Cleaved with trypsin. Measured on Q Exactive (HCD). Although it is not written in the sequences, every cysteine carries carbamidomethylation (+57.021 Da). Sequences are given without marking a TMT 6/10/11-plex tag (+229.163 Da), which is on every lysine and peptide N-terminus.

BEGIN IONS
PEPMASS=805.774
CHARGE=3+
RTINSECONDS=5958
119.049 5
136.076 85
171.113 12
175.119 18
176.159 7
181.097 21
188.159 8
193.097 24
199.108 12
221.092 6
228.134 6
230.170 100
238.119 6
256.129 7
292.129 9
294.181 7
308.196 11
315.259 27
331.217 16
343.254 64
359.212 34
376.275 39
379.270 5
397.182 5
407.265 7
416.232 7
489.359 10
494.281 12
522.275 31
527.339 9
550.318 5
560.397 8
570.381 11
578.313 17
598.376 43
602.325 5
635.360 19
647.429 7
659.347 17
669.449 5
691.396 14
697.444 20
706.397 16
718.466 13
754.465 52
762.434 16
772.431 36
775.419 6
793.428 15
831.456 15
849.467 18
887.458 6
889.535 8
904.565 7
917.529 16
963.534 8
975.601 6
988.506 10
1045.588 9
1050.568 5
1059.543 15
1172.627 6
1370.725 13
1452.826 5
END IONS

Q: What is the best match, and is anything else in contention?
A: IPSAVGYQPTLASDLGALQER [near certain, 98%]

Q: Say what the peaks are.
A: 136.08 = imm(Y), 175.12 = y1, 228.13 = AVG internal, 230.17 = whole tag, 238.12 = PSA-18 internal, 256.13 = PSA internal, 315.26 = a1, 343.25 = b1, 527.34 = b3, 570.38 = a4, 598.38 = b4, 669.45 = a5, 697.44 = b5, 754.47 = b6, 889.54 = a7, 917.53 = b7, 988.51 = y9, 1045.59 = b8, 1059.54 = y10, 1172.63 = y11, 1370.73 = y13

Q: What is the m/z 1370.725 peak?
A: m/z 1370.725 corresponds to y13, i.e. the last 13 residues (PTLASDLGALQER), charge 1+.

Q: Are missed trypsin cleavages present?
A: Missed sites: 0.